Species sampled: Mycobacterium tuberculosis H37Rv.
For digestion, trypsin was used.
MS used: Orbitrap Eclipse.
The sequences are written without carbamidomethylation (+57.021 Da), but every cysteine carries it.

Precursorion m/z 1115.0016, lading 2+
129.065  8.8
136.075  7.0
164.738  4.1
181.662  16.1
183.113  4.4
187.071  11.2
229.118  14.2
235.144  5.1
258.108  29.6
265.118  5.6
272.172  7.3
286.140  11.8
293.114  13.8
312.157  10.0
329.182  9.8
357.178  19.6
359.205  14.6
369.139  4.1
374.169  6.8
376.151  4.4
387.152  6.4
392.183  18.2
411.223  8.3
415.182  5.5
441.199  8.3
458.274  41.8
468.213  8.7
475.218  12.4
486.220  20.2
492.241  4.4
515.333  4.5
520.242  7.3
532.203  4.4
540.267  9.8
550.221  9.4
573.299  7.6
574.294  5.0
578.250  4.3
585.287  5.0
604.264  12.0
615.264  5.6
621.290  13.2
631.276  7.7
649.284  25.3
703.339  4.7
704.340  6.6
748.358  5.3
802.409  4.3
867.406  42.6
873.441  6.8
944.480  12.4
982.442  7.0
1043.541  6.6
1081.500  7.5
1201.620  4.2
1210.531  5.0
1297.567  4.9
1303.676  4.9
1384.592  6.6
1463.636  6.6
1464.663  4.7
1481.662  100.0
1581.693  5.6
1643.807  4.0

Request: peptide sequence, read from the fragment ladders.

The precursor has m/z 1115.0016 and charge 2+, which gives a neutral mass of 2227.989 Da.

Reading from the C-terminal end, the y series starts at water plus a proton (19.018):
y2 272.172: +253.154 = tentatively P + R, order unknown
y3 359.205: +87.033 = S
y4 458.274: +99.069 = V
y5 573.299: +115.025 = D
y6 704.340: +131.041 = M
y7 867.406: +163.066 = Y
y8 982.442: +115.036 = D
y9 1081.500: +99.058 = V
y10 1210.531: +129.031 = E
y11 1297.567: +87.036 = S
y12 1384.592: +87.025 = S
y13 1481.662: +97.070 = P
Taking the last y ion from MH+ leaves 747.33 = a gap, not read here

b-ion series, N-terminus onward, starting at 1.007 (a proton):
b(n) 129.065: +128.058 = tentatively Q, or A + G, order unknown
b(n) 258.108: +129.043 = E
b(n) 357.178: +99.070 = V
b(n) 486.220: +129.042 = E
b(n) 649.284: +163.064 = Y
b(n) 748.358: +99.074 = V

Putting the steps together: <128.058>EVEYVPSSEVDYMDVS<253.154>. This is not a full sequence.

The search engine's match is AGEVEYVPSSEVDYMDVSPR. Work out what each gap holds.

The gap of 128.058 is AG, calculated 128.059.
The gap of 253.154 is PR, calculated 253.154.
The whole peptide comes to 2227.994 Da, against 2227.989 measured.

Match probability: 99%
Marked peaks: b2 = 129.065, Imm-Y = 136.075, int. GE = 187.071, int. EV = 229.118, b3 = 258.108, int. EY-CO = 265.118, y2 = 272.172, int. GEV = 286.140, int. EY = 293.114, a4 = 329.182, b4 = 357.178, y3 = 359.205, int. VEY-H2O = 374.169, int. VEY = 392.183, int. GEVE = 415.182, y4 = 458.274, b5-H2O = 468.213, b5 = 486.220, y5 = 573.299, int. PSSEVD = 615.264, a6 = 621.290, b6-H2O = 631.276, b6 = 649.284, y6 = 704.340, b7 = 748.358, y7 = 867.406, y8 = 982.442, y9 = 1081.500, y10 = 1210.531, y11 = 1297.567, y12 = 1384.592, y13-H2O = 1463.636, y13 = 1481.662